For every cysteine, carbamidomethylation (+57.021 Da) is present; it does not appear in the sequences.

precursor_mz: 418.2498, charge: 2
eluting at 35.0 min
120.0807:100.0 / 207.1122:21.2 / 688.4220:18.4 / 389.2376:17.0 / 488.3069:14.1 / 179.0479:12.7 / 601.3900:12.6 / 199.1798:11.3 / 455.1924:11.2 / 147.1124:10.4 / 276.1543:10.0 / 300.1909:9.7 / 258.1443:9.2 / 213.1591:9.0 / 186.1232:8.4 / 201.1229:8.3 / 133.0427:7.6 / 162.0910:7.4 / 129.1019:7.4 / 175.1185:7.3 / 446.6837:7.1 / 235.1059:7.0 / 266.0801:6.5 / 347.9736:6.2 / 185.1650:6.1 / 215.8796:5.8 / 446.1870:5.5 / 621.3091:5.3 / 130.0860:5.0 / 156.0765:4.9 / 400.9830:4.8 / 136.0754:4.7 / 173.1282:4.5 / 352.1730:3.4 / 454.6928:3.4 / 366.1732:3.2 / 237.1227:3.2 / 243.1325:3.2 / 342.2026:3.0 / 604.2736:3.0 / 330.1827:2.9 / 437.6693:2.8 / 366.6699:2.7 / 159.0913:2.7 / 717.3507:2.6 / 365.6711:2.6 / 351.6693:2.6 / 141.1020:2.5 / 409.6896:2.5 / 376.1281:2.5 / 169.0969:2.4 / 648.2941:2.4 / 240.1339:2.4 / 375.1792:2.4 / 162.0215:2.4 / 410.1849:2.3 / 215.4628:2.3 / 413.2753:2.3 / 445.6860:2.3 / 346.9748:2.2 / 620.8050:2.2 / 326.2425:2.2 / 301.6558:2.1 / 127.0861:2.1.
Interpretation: FSIVLEK
Chance of being right: 99%
Not ruled out: none close
Modified residues: none | Elemental formula: C40H66N8O11 | Calculated mass: 834.4851 Da | Intensity explained: 61% | Cleavages seen: 6 of 6 | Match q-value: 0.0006 | Cleavage: one end was not made by the enzyme | Residues whose order the peaks leave open: none
Assignments:
120.0807:100.0 = imm F / 207.1122:21.2 = a2 / 688.4220:18.4 = y6 / 389.2376:17.0 = y3 / 488.3069:14.1 = y4 / 179.0479:12.7 = ? / 601.3900:12.6 = y5 / 199.1798:11.3 = ? / 455.1924:11.2 = ? / 147.1124:10.4 = y1 / 276.1543:10.0 = y2 / 300.1909:9.7 = int. SIV / 258.1443:9.2 = y2-H2O / 213.1591:9.0 = int. IV / 186.1232:8.4 = ? / 201.1229:8.3 = int. SI / 133.0427:7.6 = ? / 162.0910:7.4 = ? / 129.1019:7.4 = y1-H2O / 175.1185:7.3 = ? / 446.6837:7.1 = ? / 235.1059:7.0 = b2 / 266.0801:6.5 = ? / 347.9736:6.2 = ? / 185.1650:6.1 = int. IV-CO / 215.8796:5.8 = ? / 446.1870:5.5 = ? / 621.3091:5.3 = ? / 130.0860:5.0 = y1-NH3 / 156.0765:4.9 = ? / 400.9830:4.8 = ? / 136.0754:4.7 = ? / 173.1282:4.5 = int. SI-CO / 352.1730:3.4 = ? / 454.6928:3.4 = ? / 366.1732:3.2 = ? / 237.1227:3.2 = ? / 243.1325:3.2 = int. LE / 342.2026:3.0 = int. VLE / 604.2736:3.0 = ? / 330.1827:2.9 = b3-H2O / 437.6693:2.8 = ? / 366.6699:2.7 = ? / 159.0913:2.7 = ? / 717.3507:2.6 = ? / 365.6711:2.6 = ? / 351.6693:2.6 = ? / 141.1020:2.5 = ? / 409.6896:2.5 = ? / 376.1281:2.5 = ? / 169.0969:2.4 = ? / 648.2941:2.4 = ? / 240.1339:2.4 = ? / 375.1792:2.4 = ? / 162.0215:2.4 = ? / 410.1849:2.3 = ? / 215.4628:2.3 = ? / 413.2753:2.3 = int. SIVL / 445.6860:2.3 = ? / 346.9748:2.2 = ? / 620.8050:2.2 = ? / 326.2425:2.2 = int. IVL / 301.6558:2.1 = ? / 127.0861:2.1 = ?.

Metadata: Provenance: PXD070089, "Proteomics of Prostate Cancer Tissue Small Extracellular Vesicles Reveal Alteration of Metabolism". The sample is from Mus musculus. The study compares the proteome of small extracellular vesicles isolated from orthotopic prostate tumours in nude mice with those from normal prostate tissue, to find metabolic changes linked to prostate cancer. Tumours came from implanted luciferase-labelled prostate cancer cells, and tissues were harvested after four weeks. Conditions of this sample: material: prostate tissue small extracellular vesicles; extract: ultracentrifugation with iodixanol density cushion. Protein digestion was performed with trypsin. The measurements used Q Exactive HF as the mass spectrometer and HCD for fragmentation.